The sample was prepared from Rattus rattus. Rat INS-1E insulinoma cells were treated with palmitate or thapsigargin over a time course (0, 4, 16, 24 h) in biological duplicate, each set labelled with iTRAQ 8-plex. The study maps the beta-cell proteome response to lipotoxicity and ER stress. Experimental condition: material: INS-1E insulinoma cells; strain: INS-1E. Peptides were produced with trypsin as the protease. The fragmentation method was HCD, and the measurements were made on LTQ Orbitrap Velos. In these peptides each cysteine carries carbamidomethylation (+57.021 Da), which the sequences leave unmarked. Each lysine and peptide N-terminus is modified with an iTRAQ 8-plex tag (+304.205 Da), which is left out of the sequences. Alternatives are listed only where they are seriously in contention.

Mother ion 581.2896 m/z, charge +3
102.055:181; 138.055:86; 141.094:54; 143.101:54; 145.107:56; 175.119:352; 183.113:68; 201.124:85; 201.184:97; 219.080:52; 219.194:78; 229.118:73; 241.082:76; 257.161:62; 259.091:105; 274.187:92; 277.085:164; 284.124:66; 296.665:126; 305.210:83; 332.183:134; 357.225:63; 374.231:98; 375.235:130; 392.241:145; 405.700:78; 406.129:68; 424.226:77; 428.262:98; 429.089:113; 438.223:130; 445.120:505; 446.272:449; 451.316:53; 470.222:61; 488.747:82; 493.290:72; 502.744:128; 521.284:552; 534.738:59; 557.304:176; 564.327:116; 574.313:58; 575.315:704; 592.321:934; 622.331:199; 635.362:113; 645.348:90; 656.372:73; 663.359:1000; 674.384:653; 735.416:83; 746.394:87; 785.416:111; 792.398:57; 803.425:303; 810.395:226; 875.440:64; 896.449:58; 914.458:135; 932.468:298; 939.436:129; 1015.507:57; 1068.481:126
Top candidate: SEAAM[Oxidation]EEVEATVR [99%]
Calculated mass: 1740.8507 Da
Mass error: -2.1 ppm
Protein match: HscB mitochondrial iron-sulfur cluster co-chaperone (Hscb, A0A8I6A2K9)
Neutral mass: 1740.847 Da
Fragment ions:
imm E: 102.055
y1: 175.119
internal-TV-H2O: 183.113
internal-TV: 201.124
internal-AM[Oxidation]: 219.080
internal-EV: 229.118
internal-EE-H2O: 241.082
y2-NH3: 257.161
internal-EE: 259.091
y2: 274.187
internal-M[Oxidation]E: 277.085
cleaved tag: 305.210
y3-H2O: 357.225
y3: 375.235
b1: 392.241
internal-M[Oxidation]EE: 406.129
y4-H2O: 428.262
y4: 446.272
a2: 493.290
b2: 521.284
y5-H2O: 557.304
a3: 564.327
b3-H2O: 574.313
y5: 575.315
b3: 592.321
a4: 635.362
b4-H2O: 645.348
y6-H2O: 656.372
b4: 663.359
y6: 674.384
b5-CH4SO: 746.394
y7-H2O: 785.416
y7: 803.425
b5: 810.395
b6-CH4SO: 875.440
y8-H2O: 914.458
y8: 932.468
b6: 939.436
y9-CH4SO: 1015.507
b7: 1068.481